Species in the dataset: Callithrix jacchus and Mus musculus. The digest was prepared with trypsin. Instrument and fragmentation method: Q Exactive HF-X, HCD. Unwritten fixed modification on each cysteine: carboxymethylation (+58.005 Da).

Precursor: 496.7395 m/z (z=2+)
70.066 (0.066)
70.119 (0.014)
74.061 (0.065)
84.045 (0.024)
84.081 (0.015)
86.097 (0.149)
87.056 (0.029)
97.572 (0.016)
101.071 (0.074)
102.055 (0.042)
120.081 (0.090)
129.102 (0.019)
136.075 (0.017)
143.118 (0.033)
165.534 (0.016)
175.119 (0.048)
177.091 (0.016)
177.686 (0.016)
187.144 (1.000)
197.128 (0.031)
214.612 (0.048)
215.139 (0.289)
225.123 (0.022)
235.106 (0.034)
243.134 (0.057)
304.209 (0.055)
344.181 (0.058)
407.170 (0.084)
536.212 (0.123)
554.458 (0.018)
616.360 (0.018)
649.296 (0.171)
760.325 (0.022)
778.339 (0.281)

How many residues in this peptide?
A total of 8 residues.

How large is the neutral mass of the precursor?
Neutral mass: 991.464 Da; formula: (m/z − 1.00728) × 2.

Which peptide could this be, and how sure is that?
TLEIEACR (99%)

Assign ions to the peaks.
y1 +R (175.119), y3 +AC (407.170), y4 +E (536.212), y5 +I (649.296), y6 +E (778.339), b2 +TL (215.139), b3 +E (344.181), y6-H2O (760.325), b2-H2O (197.128), a1 (74.061), a2 (187.144), int LE-H2O (225.123), int LE (243.134), E-H2O immonium (84.045), L/I immonium (86.097), E immonium (102.055)